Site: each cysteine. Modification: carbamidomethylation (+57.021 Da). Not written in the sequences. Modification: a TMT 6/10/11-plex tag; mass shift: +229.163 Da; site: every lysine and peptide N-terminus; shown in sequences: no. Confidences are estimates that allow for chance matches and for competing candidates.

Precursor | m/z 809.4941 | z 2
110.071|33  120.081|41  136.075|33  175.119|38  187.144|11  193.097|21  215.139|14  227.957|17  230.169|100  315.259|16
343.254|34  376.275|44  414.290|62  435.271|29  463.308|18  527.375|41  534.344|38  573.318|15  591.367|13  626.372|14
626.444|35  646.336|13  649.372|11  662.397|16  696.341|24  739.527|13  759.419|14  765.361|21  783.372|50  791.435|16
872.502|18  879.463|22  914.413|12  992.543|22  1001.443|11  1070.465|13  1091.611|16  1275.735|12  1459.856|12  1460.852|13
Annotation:
| m/z | ion |
|---|---|
| 376.275 | y1 |
| 534.344 | y3 |
| 649.372 | y4 |
| 879.463 | y6 |
| 992.543 | y7 |
| 1091.611 | y8 |
| 1275.735 | y10 |
| 343.254 | b1 |
| 414.290 | b2 |
| 527.375 | b3 |
| 626.444 | b4 |
| 739.527 | b5 |
| 315.259 | a1 |
| 230.169 | tag ion |
Peptide: LAIVLTEDSAK (99%)
PTMs: only the fixed ones | Elemental formula: C67[13C]8H130N14[15N]2O22 | Monoisotopic mass: 1616.9755 Da | Precursor error: -1.1 ppm | Backbone bonds with an ion: 8 of 10 | Source protein: Gem-associated protein 5 (rig, Q86BY9) | Organism: Drosophila melanogaster

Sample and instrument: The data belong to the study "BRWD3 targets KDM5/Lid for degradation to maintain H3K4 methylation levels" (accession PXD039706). The specimen is from Drosophila melanogaster. Sample conditions: material: embryos; time: 18-24 h after egg laying; extract: anti-HA immunoprecipitation; mixed conditions: BRWD3-HA IP and Oregon-R control IP, 3 replicates each. Protein cleavage by trypsin. Spectra from Orbitrap Fusion, fragmentation method HCD.